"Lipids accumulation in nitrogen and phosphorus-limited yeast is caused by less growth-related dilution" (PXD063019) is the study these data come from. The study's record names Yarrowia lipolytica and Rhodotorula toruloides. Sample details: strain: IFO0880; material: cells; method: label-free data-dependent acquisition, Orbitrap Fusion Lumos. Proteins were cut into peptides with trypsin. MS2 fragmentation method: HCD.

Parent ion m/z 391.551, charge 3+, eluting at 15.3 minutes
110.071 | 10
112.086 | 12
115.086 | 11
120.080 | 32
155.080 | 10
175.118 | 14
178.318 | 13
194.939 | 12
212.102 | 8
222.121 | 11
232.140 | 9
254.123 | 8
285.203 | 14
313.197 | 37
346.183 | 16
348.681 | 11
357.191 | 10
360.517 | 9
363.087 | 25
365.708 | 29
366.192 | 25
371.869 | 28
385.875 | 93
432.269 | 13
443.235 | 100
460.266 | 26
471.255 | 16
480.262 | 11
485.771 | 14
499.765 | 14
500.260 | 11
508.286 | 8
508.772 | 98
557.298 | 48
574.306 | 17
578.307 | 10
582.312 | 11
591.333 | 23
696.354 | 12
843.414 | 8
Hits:
1. RGVFNRPNGR, probability 99%
Elemental formula: C49H81N21O13 | Share of listed intensity explained: 71% | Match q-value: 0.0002 | Order not fixed by the main ion series: none
Annotated peaks: y1 +R at 175.118; y2 +G at 232.140; y3 +N at 346.183; y4 +P at 443.235; y4++ at 222.121; y6++ +NR at 357.191; y8++ +VF at 480.262; y9++ +G at 508.772; b3 +RGV at 313.197; b4 +F at 460.266; b5 +N at 574.306; b6++ +R at 365.708; b8++ +PN at 471.255; b9++ +G at 499.765; y5-NH3 at 582.312; y6-NH3 at 696.354; y6-NH3++ at 348.681; y7-NH3 at 843.414; y9-NH3++ at 500.260; a3 at 285.203; a4 at 432.269; parent-NH3+++ at 385.875; int(PN) at 212.102; imm R-NH3 at 112.086; imm F at 120.080